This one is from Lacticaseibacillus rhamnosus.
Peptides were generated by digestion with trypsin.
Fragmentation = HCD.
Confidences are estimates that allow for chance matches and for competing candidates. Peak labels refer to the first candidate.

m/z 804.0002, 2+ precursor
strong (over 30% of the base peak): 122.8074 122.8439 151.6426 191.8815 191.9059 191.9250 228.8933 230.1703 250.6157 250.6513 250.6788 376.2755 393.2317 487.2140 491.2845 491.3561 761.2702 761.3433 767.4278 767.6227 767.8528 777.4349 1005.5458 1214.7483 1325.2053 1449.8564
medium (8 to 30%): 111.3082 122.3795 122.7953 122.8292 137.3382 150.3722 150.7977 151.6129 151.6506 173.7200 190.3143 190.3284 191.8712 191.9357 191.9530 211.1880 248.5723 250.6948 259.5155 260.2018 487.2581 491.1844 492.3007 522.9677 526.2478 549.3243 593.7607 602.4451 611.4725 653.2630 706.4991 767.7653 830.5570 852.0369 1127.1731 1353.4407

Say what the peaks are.
230.1703  cleaved tag
376.2755  y1
393.2317  b1
492.3007  b2
549.3243  b3
602.4451  y3
777.4349  b5
830.5570  y5
1005.5458  b7
1214.7483  y9

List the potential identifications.
(tmt)-YVGIDLDLIK(tmt) (very strong)

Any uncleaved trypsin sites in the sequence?
It has none.